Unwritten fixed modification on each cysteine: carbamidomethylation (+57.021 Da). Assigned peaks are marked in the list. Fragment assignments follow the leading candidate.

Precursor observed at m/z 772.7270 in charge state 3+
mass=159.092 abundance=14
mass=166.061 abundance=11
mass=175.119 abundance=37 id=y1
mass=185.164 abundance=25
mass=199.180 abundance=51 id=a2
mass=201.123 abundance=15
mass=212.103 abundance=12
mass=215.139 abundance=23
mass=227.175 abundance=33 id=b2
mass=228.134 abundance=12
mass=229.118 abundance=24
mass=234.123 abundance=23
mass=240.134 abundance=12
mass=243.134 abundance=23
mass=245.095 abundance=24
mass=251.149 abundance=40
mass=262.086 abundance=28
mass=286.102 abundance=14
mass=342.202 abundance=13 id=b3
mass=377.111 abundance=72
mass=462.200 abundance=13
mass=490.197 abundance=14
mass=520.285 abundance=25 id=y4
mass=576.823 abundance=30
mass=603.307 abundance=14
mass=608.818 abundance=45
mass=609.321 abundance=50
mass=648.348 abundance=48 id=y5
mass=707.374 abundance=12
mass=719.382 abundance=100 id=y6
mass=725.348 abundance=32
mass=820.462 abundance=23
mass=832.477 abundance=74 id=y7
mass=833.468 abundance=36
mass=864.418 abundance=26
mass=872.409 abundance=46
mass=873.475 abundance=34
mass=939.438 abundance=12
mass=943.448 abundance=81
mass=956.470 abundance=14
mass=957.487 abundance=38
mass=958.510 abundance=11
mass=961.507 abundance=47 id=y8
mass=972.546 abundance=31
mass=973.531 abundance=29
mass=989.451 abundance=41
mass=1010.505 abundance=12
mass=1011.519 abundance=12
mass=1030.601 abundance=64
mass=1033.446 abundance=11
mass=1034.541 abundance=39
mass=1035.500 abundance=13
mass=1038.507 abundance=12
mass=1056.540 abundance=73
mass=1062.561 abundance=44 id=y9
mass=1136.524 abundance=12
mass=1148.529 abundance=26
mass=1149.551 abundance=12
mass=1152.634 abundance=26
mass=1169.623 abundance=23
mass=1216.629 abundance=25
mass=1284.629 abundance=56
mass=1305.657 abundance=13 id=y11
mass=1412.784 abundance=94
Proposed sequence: LIDNVQTNLDQTELAQTMLR
Confidence: 0.90
Modifications: none
Elemental formula: C97H166N28O35S
Mass error: -8.6 ppm
Bond coverage: 10 of 19
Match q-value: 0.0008
Protein match: TMED5 (MEDL_17511, A0A8S3R775)
Location: 150-169
Species: Mytilus edulis
Precursor neutral mass: 2315.159 Da
Order taken from the database: N4-L9, D10-Q11, T17-L19

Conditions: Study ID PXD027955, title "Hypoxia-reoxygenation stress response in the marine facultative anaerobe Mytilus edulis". Sample origin: Mytilus edulis. Experimental condition: material: digestive gland mitochondria; extract: phosphoprotein enrichment; treatment: hypoxia-reoxygenation (10 min anoxia, 15 min reoxygenation). Digest: trypsin. Note that the instrument was Q Exactive.